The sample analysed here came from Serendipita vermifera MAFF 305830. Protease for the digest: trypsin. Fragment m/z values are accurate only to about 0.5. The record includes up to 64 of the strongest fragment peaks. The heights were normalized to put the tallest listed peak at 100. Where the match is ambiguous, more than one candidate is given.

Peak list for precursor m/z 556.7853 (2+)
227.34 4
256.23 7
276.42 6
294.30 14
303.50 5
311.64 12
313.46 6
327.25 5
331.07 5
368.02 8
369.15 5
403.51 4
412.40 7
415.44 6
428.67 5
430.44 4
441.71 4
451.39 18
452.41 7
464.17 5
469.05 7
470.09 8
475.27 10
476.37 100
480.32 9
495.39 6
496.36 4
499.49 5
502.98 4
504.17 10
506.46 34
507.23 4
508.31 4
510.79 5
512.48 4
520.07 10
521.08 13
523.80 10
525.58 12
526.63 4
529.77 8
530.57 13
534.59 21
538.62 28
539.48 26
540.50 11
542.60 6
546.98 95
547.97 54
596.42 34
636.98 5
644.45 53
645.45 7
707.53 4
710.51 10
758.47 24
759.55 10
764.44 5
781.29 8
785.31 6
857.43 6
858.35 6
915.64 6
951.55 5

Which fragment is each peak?
* 546.98 = y5
* 644.45 = y6 +P
* 758.47 = y7 +N
* 857.43 = y8 +V
* 506.46 = y10(2+) +PG
* 256.23 = b3 +TPG
* 710.51 = b8
* 451.39 = b5-18
* 327.25 = a4
* 645.45 = y6+i
* 759.55 = y7+i

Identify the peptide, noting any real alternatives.
* TPGVNPGSIDR (confidence 0.98)

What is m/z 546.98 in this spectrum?
The peak at m/z 546.98 is y5: the last 5 residues (GSIDR), charge 1+.

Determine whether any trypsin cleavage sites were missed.
No site was missed.